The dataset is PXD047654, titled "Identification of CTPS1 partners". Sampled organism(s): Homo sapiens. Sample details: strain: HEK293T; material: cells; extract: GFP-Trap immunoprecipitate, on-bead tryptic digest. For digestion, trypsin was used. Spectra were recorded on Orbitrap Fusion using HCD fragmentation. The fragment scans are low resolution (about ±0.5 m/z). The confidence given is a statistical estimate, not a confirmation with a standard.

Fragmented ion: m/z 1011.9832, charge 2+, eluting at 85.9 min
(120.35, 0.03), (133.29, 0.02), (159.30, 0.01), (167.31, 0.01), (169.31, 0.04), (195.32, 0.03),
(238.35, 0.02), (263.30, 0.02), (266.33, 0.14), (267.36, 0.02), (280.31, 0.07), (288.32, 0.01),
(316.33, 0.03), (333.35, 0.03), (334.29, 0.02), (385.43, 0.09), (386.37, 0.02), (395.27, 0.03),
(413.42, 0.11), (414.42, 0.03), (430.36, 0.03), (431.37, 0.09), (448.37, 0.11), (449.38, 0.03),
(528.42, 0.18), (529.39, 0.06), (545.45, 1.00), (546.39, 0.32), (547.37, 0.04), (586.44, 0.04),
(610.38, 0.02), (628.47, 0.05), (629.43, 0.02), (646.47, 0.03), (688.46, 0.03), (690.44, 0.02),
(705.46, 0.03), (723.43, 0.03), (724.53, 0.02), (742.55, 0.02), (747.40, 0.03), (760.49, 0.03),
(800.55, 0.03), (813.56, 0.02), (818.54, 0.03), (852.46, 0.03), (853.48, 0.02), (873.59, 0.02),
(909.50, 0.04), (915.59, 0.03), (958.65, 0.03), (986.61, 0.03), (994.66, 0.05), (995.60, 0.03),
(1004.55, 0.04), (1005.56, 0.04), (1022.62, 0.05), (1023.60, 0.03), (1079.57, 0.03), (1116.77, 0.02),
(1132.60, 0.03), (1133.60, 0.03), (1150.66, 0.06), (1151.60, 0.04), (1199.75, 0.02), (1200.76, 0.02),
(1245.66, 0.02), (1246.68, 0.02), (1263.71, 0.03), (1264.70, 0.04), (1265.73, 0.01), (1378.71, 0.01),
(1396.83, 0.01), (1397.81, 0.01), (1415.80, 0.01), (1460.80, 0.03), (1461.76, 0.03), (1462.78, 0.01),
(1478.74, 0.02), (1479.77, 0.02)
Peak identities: 133.29 is y1 | 263.30 is y2-NH3 | 280.31 is y2 | 316.33 is b3-NH3 | 430.36 is y4-H2O | 431.37 is y4-NH3 | 448.37 is y4 | 449.38 is y4 13C | 528.42 is y5-NH3 | 529.39 is y5-NH3 13C | 545.45 is y5 | 546.39 is y5 13C | 628.47 is y6-H2O | 646.47 is y6 | 705.46 is b7-H2O | 723.43 is b7 | 742.55 is y8-H2O | 760.49 is y8 | 852.46 is b8 | 853.48 is b8 13C | 873.59 is y9 | 909.50 is b9 | 1004.55 is b10-H2O | 1022.62 is b10 | 1023.60 is b10 13C | 1079.57 is b11 | 1132.60 is b12-H2O | 1150.66 is b12 | 1151.60 is b12 13C | 1246.68 is b13-NH3 | 1263.71 is b13 | 1460.80 is b16-H2O | 1461.76 is b16-NH3 | 1462.78 is b16-NH3 13C | 1478.74 is b16 | 1479.77 is b16 13C
Potential peptides: {"FGQAATM(+15.99)EGIGAIGGTPPAFN": "99%"}
PTMs: oxidation on M7
Monoisotopic mass: 2021.9517 Da
Share of listed intensity explained: 67%
Backbone bonds with an ion: 12 of 20
Peptide ends: one end was not made by the enzyme
Order taken from the database: F1-M7, P18-A19